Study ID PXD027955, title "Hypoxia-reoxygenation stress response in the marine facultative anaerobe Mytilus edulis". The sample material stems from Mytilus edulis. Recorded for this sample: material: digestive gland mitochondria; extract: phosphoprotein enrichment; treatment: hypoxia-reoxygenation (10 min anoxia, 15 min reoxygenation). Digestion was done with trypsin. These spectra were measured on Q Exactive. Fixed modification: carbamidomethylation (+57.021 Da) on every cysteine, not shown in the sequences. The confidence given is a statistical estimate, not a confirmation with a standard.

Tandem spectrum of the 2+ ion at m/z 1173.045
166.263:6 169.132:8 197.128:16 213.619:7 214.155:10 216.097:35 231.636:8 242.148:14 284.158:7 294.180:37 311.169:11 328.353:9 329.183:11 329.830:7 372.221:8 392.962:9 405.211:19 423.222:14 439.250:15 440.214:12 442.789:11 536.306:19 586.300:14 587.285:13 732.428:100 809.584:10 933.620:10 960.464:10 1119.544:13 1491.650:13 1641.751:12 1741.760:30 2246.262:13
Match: QLSQFSYNEEEEEPVIEFK - 90%
Molecular formula: C105H153N23O38
Calculated mass: 2344.0747 Da
Matched intensity: 74%
Protein: ABCC9 (MEDL_63828, A0A8S3VBW3)
Species: Mytilus edulis
Fragment ions: 294.180 y2, 423.222 y3, 536.306 y4, 732.428 y6, 1119.544 y9, 1741.760 y14, 242.148 b2, 329.183 b3, 405.211 y3-H2O, 311.169 b3-H2O, 440.214 b4-NH3, 586.300 b5-H2O, 587.285 b5-NH3, 214.155 a2, 169.132 internal-PV-CO, 197.128 internal-PV, 216.097 internal-SQ, 439.250 internal-EPVI